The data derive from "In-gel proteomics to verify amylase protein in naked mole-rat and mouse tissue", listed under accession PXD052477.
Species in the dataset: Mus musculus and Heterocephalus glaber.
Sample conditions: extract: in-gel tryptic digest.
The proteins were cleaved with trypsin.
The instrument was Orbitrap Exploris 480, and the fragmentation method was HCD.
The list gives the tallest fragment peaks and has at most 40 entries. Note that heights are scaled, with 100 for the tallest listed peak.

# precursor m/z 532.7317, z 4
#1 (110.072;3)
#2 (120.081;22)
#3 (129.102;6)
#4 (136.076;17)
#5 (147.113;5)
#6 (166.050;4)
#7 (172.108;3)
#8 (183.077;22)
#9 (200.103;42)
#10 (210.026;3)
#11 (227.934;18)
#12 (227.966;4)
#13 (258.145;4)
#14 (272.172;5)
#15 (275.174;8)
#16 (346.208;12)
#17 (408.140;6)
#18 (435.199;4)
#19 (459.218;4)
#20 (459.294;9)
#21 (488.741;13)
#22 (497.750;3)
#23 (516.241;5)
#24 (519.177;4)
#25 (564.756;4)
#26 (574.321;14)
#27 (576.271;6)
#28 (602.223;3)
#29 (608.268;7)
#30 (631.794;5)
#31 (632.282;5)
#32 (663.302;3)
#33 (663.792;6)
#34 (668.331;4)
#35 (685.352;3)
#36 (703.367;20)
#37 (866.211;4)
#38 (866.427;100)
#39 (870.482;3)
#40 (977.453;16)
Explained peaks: 459.22 -> y3 +HM[+15.9949]R, 435.20 -> y6++ +HC[+71.0371]V, 564.76 -> y9++ +TTG, 608.27 -> y10++ +S, 668.33 -> y5-CH4SO, 576.27 -> y10-CH4SO++, 663.30 -> y11-H2O++, 663.79 -> y11-NH3++, 519.18 -> b6-H2O, 110.07 -> imm H, 120.08 -> imm F, 136.08 -> imm Y
Top hit: YGDGGSTFQSTTGHC[+71.0371]VHM[+15.9949]R
P(correct): 35%
Measured neutral mass: 2126.898 Da